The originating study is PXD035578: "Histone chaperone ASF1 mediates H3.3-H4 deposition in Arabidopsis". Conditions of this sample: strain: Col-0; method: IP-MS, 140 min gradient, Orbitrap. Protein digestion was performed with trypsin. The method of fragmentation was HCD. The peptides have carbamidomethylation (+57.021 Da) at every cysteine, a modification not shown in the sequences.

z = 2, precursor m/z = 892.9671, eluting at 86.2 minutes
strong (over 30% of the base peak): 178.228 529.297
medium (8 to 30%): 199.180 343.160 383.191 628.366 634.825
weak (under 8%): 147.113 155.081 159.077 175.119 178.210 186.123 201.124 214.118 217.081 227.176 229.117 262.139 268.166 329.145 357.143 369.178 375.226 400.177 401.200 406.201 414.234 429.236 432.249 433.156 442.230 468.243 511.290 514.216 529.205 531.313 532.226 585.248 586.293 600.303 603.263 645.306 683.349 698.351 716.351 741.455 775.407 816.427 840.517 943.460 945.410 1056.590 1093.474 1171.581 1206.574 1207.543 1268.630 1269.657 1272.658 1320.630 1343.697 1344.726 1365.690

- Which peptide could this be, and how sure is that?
  #1 LDNVASESEVIVPGIDK (0.99)

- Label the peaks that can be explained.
  y1 at 147.11, y2 at 262.14, y3 at 375.23, y4 at 432.25, y5 at 529.30, y6 at 628.37, y7 at 741.46, y8 at 840.52, y10 at 1056.59, y12 at 1272.66, y13 at 1343.70, b2 at 229.12, b3 at 343.16, b4 at 442.23, b6 at 600.30, b9 at 945.41, y4-H2O at 414.23, y5-H2O at 511.29, a2 at 201.12, int. PGI at 268.17, int. DNV at 329.15, int. PGID at 383.19, int. SEVI at 429.24, int. SESE at 433.16

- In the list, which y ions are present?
  y1, y2, y3, y4, y5, y6, y7, y8, y10, y12 and y13.

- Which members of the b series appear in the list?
  b2, b3, b4, b6 and b9.

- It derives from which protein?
  Nuclear/nucleolar GTPase 2 (NUG2, Q9C923), residues 464 to 480 (shared; other genes: 3).

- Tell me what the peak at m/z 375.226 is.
  Ion y3 is the peak at m/z 375.226: the last 3 residues (IDK), charge 1+.